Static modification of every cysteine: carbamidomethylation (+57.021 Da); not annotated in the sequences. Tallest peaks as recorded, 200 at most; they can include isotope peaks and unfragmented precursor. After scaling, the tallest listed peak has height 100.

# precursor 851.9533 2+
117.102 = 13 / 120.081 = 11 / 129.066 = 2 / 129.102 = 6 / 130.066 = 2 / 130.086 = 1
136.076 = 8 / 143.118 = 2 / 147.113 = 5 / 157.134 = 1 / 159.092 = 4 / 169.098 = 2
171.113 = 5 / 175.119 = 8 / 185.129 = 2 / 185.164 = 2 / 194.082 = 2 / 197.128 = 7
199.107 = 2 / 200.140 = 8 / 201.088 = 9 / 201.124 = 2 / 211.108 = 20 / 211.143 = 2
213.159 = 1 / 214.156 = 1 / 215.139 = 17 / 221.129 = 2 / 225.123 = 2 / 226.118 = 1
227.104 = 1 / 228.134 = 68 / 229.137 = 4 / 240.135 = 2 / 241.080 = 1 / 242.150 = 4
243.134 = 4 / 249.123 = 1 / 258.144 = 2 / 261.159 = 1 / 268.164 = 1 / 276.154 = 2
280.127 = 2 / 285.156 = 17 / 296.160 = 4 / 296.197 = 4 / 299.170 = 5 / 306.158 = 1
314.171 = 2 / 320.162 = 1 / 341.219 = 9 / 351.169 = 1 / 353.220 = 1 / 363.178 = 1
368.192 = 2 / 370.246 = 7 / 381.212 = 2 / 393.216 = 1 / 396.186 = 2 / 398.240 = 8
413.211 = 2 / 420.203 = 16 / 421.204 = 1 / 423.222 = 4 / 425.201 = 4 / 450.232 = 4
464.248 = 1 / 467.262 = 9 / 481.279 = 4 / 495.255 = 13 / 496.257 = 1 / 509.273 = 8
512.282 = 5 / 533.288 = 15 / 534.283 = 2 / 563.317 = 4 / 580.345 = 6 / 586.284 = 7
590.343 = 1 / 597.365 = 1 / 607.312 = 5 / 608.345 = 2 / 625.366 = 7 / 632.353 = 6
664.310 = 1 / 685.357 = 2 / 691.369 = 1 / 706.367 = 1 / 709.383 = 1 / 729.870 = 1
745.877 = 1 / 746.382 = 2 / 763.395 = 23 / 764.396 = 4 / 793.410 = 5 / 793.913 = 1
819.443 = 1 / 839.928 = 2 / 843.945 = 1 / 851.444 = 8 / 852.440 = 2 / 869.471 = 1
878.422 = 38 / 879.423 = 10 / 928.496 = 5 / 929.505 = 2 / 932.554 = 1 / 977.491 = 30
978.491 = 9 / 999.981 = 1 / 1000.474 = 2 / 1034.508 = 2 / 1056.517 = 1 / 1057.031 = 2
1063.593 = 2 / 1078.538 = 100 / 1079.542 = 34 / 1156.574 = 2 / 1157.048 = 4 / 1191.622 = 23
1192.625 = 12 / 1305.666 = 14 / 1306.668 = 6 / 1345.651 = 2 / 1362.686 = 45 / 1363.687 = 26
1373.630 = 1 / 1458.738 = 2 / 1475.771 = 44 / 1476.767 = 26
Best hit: VQLGNITVDMVLGGMR (confidence 0.70); or VQLGNITVDMVIGGMR (confidence 0.25)
Precursor neutral mass: 1701.892 Da
Marked peaks (top candidate):
  175.12 y1
  306.16 y2
  363.18 y3
  420.20 y4
  533.29 y5
  632.35 y6
  763.40 y7
  878.42 y8
  977.49 y9
  1078.54 y10
  1191.62 y11
  1305.67 y12
  1362.69 y13
  1475.77 y14
  228.13 b2
  341.22 b3
  398.24 b4
  512.28 b5
  625.37 b6
  1345.65 y13-NH3
  1458.74 y14-NH3
  729.87 y14-NH3^2
  793.41 y15-H2O^2
  211.11 b2-NH3
  381.21 b4-NH3
  495.26 b5-NH3
  608.35 b6-NH3
  709.38 b7-NH3
  200.14 a2
  370.25 a4
  143.12 internal-LG-CO
  171.11 internal-LG
  185.16 internal-VL-CO
  197.13 internal-IT-H2O
  201.12 internal-TV
  213.16 internal-VL
  214.16 internal-QL-CO
  215.14 internal-IT
  242.15 internal-QL
  285.16 internal-LGN
  299.17 internal-QLG
  413.21 internal-QLGN
  229.14 b2 M+1
  421.20 y4 M+1
  496.26 b5-NH3 M+1
  764.40 y7 M+1
  793.91 y15-H2O^2 M+1
  879.42 y8 M+1
  978.49 y9 M+1
  1079.54 y10 M+1
  1192.63 y11 M+1
  1306.67 y12 M+1
  1363.69 y13 M+1
  1476.77 y14 M+1

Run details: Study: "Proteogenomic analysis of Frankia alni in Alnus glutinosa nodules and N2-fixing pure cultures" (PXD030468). Sample details: organism: Frankia alni; strain: ACN14a. Proteins were cut into peptides with trypsin. The instrument was Q Exactive HF.